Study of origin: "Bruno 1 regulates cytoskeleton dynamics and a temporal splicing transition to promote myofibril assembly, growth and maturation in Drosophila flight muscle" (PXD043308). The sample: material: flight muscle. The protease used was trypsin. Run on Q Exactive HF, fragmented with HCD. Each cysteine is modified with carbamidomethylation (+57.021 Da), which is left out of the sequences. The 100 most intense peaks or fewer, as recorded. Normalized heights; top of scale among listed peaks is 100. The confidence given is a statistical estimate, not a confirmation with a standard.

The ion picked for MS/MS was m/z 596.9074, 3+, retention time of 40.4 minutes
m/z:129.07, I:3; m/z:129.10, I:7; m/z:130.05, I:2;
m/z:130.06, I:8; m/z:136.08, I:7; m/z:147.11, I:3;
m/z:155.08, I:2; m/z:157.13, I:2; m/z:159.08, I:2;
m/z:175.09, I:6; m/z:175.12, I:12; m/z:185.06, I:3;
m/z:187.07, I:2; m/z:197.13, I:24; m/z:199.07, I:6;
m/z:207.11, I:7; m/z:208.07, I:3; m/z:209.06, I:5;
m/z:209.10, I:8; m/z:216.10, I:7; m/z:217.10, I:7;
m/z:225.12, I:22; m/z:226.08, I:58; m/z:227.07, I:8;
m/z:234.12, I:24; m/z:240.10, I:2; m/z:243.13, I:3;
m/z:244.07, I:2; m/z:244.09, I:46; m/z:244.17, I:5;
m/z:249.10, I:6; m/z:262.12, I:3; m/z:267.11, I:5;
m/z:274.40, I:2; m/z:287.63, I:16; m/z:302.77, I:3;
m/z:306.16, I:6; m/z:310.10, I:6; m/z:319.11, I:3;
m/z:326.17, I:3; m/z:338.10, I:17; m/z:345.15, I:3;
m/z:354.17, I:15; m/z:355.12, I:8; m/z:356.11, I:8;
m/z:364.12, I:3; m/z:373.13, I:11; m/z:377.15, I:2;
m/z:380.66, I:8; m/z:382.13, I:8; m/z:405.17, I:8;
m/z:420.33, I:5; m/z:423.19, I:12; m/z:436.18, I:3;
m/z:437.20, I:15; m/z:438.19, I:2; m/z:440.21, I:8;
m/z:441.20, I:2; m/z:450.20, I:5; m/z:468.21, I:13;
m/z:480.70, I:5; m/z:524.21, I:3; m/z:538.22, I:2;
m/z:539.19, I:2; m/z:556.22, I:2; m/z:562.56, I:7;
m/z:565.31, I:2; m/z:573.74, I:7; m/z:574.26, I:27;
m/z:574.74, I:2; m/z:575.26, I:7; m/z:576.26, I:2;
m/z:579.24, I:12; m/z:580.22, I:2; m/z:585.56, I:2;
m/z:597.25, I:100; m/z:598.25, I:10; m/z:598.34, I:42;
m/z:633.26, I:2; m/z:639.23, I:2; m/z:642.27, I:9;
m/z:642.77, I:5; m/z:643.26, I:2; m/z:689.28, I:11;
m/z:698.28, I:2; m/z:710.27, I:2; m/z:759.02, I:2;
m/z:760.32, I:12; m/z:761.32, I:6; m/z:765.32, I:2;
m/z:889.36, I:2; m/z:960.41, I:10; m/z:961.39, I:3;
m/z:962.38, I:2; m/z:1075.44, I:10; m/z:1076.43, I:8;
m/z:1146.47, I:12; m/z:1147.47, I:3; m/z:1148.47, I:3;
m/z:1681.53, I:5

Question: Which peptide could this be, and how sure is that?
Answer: NFDEHADAEADHMMR
ID confidence: 99%
Lower-ranked matches: none close

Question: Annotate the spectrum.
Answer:
- y1+, 175.12
- y2+, 306.16
- y3+, 437.20
- y4+, 574.26
- y4++, 287.63
- y5+, 689.28
- y5++, 345.15
- y6+, 760.32
- y6++, 380.66
- y7+, 889.36
- y8+, 960.41
- y8++, 480.70
- y9+, 1075.44
- y9++, 538.22
- y10+, 1146.47
- y10++, 573.74
- y11++, 642.27
- b2+, 262.12
- b3+, 377.15
- b5+, 643.26
- y7-H2O++, 436.18
- y11-H2O++, 633.26
- y12-NH3++, 698.28
- a2+, 234.12
- DEH internal, 382.13
- y4+ M+1, 575.26
- y4+ M+2, 576.26
- y11++ M+1, 642.77
- y10+ M+1, 1147.47
- y10+ M+2, 1148.47